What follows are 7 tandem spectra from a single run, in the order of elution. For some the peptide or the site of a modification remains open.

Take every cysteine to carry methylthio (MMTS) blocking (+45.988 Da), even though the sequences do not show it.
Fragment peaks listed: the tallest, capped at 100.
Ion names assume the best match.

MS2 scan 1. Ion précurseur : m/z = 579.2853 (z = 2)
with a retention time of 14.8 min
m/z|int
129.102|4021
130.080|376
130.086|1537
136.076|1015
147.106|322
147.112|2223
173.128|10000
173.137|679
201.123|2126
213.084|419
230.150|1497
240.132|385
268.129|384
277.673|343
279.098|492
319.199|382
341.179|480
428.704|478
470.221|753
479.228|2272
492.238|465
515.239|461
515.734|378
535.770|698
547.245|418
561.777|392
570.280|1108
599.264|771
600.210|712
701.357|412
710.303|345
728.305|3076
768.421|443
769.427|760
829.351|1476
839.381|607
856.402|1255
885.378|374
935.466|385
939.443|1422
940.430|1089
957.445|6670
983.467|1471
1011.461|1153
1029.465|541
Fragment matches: 147.112 [y1+], 319.199 [y3+], 470.221 [y4+], 599.264 [y5+], 728.305 [y6+], 856.402 [y7+], 428.704 [y7++], 957.445 [y8+], 479.228 [y8++], 535.770 [y9++], 201.123 [b2+], 839.381 [b7+], 940.430 [b8+], 1011.461 [b9+], 129.102 [y1-H2O+], 130.086 [y1-NH3+], 710.303 [y6-H2O+], 939.443 [y8-H2O+], 173.128 [a2+], 983.467 [a9+], 570.280 [p-H2O++], 230.150 [int(TK)]
Candidate sequences:
* SITKEEETAK plus a sodium ion in place of a proton (+21.982 Da), site not determined - strong, 90%

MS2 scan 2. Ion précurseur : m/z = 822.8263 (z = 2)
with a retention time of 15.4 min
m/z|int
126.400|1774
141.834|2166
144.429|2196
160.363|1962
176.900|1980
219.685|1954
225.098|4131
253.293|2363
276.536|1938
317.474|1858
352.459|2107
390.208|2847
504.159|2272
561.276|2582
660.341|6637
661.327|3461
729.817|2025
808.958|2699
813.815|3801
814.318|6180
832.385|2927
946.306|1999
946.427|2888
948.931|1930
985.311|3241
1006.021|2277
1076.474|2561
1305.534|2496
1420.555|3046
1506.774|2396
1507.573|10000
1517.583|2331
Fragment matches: 390.208 [y3+], 561.276 [y5+], 660.341 [y6+], 832.385 [y8+], 1076.474 [y10+], 1305.534 [y12+], 1420.555 [y13+], 1507.573 [y14+], 225.098 [b2+], 985.311 [b9+], 813.815 [p-H2O++], 814.318 [p-NH3++]
Candidate sequences:
* HSDNDEN[+0.9840]GDVGNQSR - weak, 60%
* HSDN[+0.9840]DENGDVGNQSR - very weak, 35%

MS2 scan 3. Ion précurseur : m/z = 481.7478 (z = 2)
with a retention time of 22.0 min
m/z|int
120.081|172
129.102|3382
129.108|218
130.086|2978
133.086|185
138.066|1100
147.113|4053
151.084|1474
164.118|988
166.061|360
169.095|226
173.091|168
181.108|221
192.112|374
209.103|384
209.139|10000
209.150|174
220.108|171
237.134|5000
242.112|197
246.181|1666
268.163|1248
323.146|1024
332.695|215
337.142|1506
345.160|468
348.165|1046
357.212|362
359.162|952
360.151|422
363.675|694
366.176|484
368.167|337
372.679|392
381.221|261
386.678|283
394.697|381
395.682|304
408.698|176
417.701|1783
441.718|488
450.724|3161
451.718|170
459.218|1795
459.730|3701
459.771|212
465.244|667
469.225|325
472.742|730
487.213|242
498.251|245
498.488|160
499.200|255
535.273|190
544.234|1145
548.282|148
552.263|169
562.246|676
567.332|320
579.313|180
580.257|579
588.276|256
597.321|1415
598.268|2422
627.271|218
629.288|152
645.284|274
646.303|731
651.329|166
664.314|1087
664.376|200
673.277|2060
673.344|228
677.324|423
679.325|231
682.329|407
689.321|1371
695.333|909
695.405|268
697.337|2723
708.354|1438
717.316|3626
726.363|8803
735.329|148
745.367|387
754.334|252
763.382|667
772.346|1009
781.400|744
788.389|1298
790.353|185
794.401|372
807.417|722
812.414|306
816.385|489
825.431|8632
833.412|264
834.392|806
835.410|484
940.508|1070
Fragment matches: 147.113 [y1+], 246.181 [y2+], 498.251 [y4+], 597.321 [y5+], 726.363 [y6+], 825.431 [y7+], 237.134 [b2+], 366.176 [b3+], 465.244 [b4+], 717.316 [b6+], 359.162 [b6++], 816.385 [b7+], 408.698 [b7++], 129.102 [y1-H2O+], 130.086 [y1-NH3+], 579.313 [y5-H2O+], 708.354 [y6-H2O+], 807.417 [y7-H2O+], 348.165 [b3-H2O+], 548.282 [b5-H2O+], 209.139 [a2+], 689.321 [a6+], 788.389 [a7+], 472.742 [p-H2O++]
Candidate sequences:
* HVEVTEVK, carrying a sodium ion in place of a proton (+21.982 Da) at an undetermined site - strong, 90%

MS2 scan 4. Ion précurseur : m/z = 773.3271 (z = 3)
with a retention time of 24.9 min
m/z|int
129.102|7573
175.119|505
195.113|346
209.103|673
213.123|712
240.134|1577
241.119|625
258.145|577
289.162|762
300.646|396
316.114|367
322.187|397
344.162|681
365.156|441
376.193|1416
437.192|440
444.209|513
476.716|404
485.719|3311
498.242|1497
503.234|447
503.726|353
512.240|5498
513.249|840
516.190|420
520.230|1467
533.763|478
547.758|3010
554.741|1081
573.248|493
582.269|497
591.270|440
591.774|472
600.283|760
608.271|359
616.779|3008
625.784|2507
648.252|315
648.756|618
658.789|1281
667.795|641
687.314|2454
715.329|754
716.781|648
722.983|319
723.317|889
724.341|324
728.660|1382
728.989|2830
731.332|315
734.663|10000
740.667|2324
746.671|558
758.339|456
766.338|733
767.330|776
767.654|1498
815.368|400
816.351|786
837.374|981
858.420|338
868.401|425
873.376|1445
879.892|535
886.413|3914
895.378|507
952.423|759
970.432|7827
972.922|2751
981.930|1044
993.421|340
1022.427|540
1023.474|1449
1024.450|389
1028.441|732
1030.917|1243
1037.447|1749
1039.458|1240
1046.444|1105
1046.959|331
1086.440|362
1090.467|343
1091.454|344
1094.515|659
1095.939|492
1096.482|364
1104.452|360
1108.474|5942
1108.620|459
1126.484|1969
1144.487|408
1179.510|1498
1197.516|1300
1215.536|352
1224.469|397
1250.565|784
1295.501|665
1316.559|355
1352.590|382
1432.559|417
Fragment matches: 175.119 [y1+], 289.162 [y3+], 376.193 [y4+], 513.249 [y5+], 600.283 [y6+], 300.646 [y6++], 687.314 [y7+], 344.162 [y7++], 816.351 [y8+], 873.376 [y9+], 437.192 [y9++], 970.432 [y10+], 485.719 [y10++], 1224.469 [y12+], 1295.501 [y13+], 648.252 [y13++], 1432.559 [y14+], 716.781 [y14++], 1030.917 [y20++], 258.145 [b2+], 444.209 [b4+], 573.248 [b5+], 886.413 [b8+], 1023.474 [b9+], 512.240 [b9++], 1094.515 [b10+], 547.758 [b10++], 591.270 [b11++], 582.269 [y6-H2O+], 952.423 [y10-H2O+], 476.716 [y10-H2O++], 1039.458 [y11-H3PO4+], 520.230 [y11-H3PO4++], 1126.484 [y12-H3PO4+], 1197.516 [y13-H3PO4+], 667.795 [y14-H3PO4++], 724.341 [y15-H3PO4++], 981.930 [y20-H3PO4++], 1046.444 [y21-H3PO4++], 1086.440 [y21-H2O++], 240.134 [b2-H2O+], 241.119 [b2-NH3+], 868.401 [b8-H2O+], 503.234 [b9-H2O++], 503.726 [b9-NH3++], 1250.565 [b12-H3PO4+], 625.784 [b12-H3PO4++], 858.420 [a8+], 740.667 [p-H3PO4+++], 767.330 [p-H2O+++], 767.654 [p-NH3+++], 209.103 [int(HA)], 316.114 [int(EGE)], 322.187 [int(LHA)], 591.774 [b11++ M+1]
Candidate sequences:
* KEGEEAELHASS[+79.9663]PGESSHSGGR - very strong, 99%

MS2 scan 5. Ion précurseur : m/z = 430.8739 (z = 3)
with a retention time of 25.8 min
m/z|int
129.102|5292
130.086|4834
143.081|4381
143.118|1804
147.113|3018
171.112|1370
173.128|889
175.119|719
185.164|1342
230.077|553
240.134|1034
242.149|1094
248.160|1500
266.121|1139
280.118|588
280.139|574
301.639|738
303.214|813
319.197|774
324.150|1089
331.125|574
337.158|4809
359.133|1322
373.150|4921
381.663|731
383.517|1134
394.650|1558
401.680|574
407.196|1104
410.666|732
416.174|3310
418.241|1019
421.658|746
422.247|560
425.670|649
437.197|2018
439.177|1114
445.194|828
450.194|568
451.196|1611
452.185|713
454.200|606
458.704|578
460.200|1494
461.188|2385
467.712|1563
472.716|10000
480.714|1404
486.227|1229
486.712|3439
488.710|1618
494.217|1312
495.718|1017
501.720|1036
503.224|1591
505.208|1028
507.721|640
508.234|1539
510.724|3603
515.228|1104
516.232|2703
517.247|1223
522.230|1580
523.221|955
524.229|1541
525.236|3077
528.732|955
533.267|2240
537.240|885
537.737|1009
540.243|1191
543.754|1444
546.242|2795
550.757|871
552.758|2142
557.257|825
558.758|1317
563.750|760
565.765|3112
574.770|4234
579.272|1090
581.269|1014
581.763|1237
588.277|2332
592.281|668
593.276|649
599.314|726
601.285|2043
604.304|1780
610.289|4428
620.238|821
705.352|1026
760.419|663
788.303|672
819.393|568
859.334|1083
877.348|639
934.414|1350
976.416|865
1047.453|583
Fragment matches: 147.113 [y1+], 248.160 [y2+], 319.197 [y3+], 454.200 [y8++], 525.236 [y10++], 574.770 [y11++], 383.517 [y11+++], 610.289 [y12++], 407.196 [y12+++], 143.081 [b2+], 242.149 [b3+], 373.150 [b8++], 859.334 [b9+], 486.712 [b10++], 522.230 [b11++], 129.102 [y1-H2O+], 130.086 [y1-NH3+], 445.194 [y8-H2O++], 480.714 [y9-H2O++], 516.232 [y10-H2O++], 565.765 [y11-H2O++], 601.285 [y12-H2O++], 421.658 [b9-NH3++], 563.750 [b12-H2O++], 280.139 [int(AAH)]
Candidate sequences:
* AAVAAHADNLATK plus a calcium ion in place of two protons (+37.947 Da), site not determined - strong, 90%

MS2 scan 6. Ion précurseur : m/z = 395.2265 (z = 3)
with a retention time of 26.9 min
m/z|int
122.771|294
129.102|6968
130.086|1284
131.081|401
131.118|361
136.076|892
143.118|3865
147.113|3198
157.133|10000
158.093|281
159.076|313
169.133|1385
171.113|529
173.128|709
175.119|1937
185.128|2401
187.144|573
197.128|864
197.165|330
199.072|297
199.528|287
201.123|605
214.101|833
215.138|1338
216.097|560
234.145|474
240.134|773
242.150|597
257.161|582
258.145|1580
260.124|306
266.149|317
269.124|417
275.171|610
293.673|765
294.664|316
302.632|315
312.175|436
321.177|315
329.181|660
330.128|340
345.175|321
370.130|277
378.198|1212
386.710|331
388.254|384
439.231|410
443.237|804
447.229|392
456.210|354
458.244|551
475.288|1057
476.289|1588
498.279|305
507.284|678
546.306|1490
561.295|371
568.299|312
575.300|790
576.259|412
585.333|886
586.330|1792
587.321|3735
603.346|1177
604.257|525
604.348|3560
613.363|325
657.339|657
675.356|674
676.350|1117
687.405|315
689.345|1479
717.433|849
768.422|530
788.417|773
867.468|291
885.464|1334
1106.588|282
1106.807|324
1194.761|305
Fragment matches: 147.113 [y1+], 234.145 [y2+], 321.177 [y3+], 378.198 [y4+], 576.259 [y6+], 689.345 [y7+], 345.175 [y7++], 788.417 [y8+], 885.464 [y9+], 443.237 [y9++], 507.284 [y10++], 171.113 [b2+], 129.102 [y1-H2O+], 130.086 [y1-NH3+], 498.279 [y10-H2O++], 143.118 [a2+]
Candidate sequences:
* AVKPVLTN[-17.0265]GSSK - moderate, 70%

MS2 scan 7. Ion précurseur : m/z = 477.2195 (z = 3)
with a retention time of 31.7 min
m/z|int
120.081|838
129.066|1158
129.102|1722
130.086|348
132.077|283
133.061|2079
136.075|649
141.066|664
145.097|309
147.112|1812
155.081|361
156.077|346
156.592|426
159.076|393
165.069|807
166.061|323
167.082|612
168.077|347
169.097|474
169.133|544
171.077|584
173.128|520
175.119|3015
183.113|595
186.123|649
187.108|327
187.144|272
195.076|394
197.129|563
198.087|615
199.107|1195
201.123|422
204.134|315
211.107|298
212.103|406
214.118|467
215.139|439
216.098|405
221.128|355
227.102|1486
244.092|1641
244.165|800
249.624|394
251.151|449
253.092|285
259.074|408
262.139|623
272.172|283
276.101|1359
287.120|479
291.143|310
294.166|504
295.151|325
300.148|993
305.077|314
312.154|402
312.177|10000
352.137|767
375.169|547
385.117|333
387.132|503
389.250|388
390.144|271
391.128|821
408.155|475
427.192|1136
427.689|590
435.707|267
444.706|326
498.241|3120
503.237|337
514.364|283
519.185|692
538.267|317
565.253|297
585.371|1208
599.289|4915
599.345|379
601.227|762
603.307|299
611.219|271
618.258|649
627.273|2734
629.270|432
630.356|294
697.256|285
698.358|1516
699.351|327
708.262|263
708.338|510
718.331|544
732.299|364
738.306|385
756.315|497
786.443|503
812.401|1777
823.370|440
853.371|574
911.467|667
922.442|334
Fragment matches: 175.119 [y1+], 312.177 [y2+], 156.592 [y2++], 498.241 [y4+], 249.624 [y4++], 599.289 [y5+], 300.148 [y5++], 698.358 [y6+], 812.401 [y7+], 911.467 [y8+], 244.092 [b2+], 391.128 [b3+], 519.185 [b4+], 618.258 [b5+], 732.299 [b6+], 294.166 [y2-H2O+], 295.151 [y2-NH3+], 291.143 [y5-H2O++], 601.227 [b5-NH3+], 216.098 [a2+], 173.128 [int(VT-CO)], 183.113 [int(VT-H2O)], 186.123 [int(VN-CO)], 201.123 [int(VT)], 214.118 [int(VN)], 253.092 [int(DH)], 276.101 [int(QM[+15.9949])], 375.169 [int(M[+15.9949]QV)]
Candidate sequences:
* N[+0.9840]QM[+15.9949]QVNVTADHR - strong, 85%
* NQ[+0.9840]M[+15.9949]QVNVTADHR - very weak, 15%

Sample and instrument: Biological source: Marchantia polymorpha. The enzyme used for digestion was trypsin. Instrument and fragmentation method: Orbitrap Exploris 480, HCD.